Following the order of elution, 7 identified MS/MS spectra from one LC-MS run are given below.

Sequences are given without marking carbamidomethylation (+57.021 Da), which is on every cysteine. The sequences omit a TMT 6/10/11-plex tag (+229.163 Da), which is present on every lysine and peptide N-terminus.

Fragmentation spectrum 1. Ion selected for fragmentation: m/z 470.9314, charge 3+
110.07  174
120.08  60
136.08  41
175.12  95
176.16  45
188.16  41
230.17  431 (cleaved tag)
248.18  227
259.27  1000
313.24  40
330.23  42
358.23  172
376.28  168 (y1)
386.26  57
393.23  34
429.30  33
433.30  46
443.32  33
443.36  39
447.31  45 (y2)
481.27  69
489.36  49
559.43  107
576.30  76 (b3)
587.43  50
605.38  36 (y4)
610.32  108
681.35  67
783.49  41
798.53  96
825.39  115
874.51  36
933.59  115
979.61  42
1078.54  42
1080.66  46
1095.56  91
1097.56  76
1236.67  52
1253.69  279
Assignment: AM(ox)QMVSAAK (90%)
Theoretical neutral mass: 1409.7776 Da | Organism: Bacillus subtilis | Neutral mass: 1409.772 Da

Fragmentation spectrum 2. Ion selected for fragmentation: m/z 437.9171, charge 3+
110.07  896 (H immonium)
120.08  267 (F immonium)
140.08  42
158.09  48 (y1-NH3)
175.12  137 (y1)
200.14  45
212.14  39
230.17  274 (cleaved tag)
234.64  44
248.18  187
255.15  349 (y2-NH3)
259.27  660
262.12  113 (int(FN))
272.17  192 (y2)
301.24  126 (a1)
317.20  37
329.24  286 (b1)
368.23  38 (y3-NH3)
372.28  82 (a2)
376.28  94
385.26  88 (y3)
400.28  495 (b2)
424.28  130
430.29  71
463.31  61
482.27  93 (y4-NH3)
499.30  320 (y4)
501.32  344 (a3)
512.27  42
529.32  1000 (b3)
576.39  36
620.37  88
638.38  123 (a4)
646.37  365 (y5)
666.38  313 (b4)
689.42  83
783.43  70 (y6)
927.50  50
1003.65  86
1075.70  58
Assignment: VAEHFNLPR (99%)
Theoretical neutral mass: 1310.7298 Da | Organism: Bacillus subtilis | Neutral mass: 1310.729 Da

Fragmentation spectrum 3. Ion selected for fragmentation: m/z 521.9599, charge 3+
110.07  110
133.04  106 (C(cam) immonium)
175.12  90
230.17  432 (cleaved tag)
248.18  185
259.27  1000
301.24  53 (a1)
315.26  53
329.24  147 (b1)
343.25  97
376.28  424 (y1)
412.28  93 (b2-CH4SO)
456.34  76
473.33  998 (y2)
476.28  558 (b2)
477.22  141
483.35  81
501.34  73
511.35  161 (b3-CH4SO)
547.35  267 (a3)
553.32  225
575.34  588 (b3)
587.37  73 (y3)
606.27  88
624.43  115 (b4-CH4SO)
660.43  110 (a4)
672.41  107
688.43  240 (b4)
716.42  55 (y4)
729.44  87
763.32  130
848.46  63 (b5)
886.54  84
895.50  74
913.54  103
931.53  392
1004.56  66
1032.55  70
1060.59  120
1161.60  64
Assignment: VM(ox)VICENPK (99%)
Theoretical neutral mass: 1562.8566 Da | Organism: Bacillus subtilis | Neutral mass: 1562.858 Da

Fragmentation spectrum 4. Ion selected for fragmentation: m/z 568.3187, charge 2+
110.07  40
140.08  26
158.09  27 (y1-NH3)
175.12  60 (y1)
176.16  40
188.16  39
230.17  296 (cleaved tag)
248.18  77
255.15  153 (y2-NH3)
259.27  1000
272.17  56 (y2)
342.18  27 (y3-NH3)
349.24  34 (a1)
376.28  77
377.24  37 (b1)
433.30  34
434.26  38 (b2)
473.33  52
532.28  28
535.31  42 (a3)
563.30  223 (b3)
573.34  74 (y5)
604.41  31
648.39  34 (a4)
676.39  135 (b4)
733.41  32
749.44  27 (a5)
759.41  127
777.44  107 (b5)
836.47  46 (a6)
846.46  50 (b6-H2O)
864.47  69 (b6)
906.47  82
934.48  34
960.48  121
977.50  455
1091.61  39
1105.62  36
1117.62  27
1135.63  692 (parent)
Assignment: FGELTSPR (99%)
Theoretical neutral mass: 1134.6236 Da | Organism: Bacillus subtilis | Neutral mass: 1134.623 Da

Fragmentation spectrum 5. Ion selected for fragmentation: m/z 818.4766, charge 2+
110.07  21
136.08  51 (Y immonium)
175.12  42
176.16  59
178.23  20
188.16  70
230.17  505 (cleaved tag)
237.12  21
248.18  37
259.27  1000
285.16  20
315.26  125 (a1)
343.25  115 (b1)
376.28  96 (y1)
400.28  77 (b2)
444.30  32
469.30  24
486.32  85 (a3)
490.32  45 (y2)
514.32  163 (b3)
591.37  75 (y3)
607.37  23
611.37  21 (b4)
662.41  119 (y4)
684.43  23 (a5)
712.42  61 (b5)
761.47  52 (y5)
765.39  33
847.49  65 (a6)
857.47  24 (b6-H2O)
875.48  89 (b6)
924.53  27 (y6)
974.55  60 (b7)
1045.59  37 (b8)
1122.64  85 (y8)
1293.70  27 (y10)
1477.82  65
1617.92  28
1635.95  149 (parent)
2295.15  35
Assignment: LGNPTYVATNK (99%)
Theoretical neutral mass: 1634.9398 Da | Organism: Bacillus subtilis | Neutral mass: 1634.939 Da

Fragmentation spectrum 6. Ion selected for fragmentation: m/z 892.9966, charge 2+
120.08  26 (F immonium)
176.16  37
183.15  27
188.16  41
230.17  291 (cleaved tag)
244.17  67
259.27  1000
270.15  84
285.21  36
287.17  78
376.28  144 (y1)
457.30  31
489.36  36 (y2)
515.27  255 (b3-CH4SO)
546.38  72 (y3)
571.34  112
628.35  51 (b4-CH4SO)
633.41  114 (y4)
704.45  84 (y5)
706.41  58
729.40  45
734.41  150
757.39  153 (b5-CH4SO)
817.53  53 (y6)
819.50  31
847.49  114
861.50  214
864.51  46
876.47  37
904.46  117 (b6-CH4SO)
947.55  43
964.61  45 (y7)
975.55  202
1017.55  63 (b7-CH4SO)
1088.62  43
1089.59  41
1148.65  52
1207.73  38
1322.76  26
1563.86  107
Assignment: M(ox)SDLEFLASGLK (90%)
Theoretical neutral mass: 1783.9796 Da | Organism: Bacillus subtilis | Neutral mass: 1783.979 Da

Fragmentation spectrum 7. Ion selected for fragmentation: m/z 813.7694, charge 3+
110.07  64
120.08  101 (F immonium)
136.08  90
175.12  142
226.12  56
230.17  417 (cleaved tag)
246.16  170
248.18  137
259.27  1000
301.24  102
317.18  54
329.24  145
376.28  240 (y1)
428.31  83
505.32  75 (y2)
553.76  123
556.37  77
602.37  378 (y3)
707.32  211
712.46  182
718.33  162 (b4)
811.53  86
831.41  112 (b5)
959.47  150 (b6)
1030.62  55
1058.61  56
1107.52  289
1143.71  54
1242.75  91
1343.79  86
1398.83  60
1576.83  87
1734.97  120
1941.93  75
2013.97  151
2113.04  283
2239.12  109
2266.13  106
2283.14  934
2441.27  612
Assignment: M(ox)PEDLQM(ox)LVFSATIPEK (90%)
Theoretical neutral mass: 2438.2843 Da | Organism: Bacillus subtilis | Neutral mass: 2438.286 Da

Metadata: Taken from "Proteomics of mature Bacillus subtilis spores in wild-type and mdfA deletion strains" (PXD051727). This sample is of Bacillus subtilis PY79 origin. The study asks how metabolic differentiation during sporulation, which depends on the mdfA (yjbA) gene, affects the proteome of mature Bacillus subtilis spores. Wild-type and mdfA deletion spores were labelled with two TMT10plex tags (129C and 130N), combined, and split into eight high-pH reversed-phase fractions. Proteins were proteolysed with trypsin. MS used: Orbitrap Fusion.